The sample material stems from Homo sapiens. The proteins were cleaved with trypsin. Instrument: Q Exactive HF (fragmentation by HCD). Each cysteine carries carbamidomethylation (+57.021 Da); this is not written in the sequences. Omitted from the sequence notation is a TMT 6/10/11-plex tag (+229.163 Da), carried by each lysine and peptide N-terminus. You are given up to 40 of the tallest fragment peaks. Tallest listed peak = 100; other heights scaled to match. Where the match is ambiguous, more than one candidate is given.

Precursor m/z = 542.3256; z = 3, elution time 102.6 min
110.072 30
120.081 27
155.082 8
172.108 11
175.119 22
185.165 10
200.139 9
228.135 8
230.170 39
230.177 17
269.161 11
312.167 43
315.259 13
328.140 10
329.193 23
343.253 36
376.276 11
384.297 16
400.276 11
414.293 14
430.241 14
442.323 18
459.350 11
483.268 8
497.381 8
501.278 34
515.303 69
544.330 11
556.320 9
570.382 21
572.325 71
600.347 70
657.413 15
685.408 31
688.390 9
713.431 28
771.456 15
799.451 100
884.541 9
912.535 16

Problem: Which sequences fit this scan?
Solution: LGN[+0.9840]GINIIVATPGR [near certain, 99%]

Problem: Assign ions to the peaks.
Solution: 155.082: int PG, 175.119: y1, 200.139: int IN-CO, 228.135: int IN, 230.170: whole tag, 312.167: y3-NH3, 315.259: a1, 329.193: y3, 343.253: b1, 400.276: b2, 430.241: y4, 483.268: y5-H2O, 501.278: y5, 515.303: b3, 544.330: a4, 572.325: b4, 600.347: y6, 657.413: a5, 685.408: b5, 713.431: y7, 771.456: a6, 799.451: b6, 884.541: a7, 912.535: b7